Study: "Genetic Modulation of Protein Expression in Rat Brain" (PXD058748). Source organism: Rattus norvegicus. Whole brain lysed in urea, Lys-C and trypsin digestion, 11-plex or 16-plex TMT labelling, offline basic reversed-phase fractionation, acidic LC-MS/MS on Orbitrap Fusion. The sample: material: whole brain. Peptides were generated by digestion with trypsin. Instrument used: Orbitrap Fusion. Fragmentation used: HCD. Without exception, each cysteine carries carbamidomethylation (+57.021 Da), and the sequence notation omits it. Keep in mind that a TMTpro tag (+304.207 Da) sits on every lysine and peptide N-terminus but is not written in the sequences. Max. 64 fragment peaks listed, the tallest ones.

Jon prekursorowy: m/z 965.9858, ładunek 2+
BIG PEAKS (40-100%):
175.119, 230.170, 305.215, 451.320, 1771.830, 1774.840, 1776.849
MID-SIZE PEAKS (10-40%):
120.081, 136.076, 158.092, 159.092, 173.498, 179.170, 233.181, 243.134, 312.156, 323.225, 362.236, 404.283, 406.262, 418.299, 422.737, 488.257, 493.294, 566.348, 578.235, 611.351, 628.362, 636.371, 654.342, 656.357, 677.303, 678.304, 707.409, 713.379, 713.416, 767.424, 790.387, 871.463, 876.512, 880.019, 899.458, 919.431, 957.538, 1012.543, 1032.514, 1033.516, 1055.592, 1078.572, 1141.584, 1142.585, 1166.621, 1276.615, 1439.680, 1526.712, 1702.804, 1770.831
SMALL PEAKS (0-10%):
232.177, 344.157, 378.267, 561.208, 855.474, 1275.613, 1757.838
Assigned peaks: 175.119 (y1 +R) | 578.235 (y5) | 677.303 (y6 +V) | 790.387 (y7 +I) | 919.431 (y8 +E) | 1032.514 (y9 +I) | 1275.613 (y11 +GW) | 406.262 (b1 +T) | 493.294 (b2 +S) | 656.357 (b3 +Y) | 713.379 (b4 +G) | 899.458 (b5 +W) | 1012.543 (b6 +I) | 1141.584 (b7 +E) | 158.092 (y1-NH3) | 344.157 (y3-NH3) | 561.208 (y5-NH3) | 378.267 (a1) | 628.362 (a3) | 871.463 (a5) | 136.076 (Imm-Y) | 159.092 (Imm-W) | 305.215 (cleaved tag) | 1033.516 (y9 M+1) | 1142.585 (b7 M+1)
Sequence: TSYGWIEIVGCADR (99%)
PTMs: only the fixed ones | Elemental formula: C79[13C]7H132N20[15N]2O26S | Calculated mass: 1929.9579 Da | Share of listed intensity explained: 40% | Bonds covered: 10 of 13 | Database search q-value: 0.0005 | Protein: Glycine--tRNA ligase (Gars1, Q5I0G4) | Order not fixed by the main ion series: G10-D13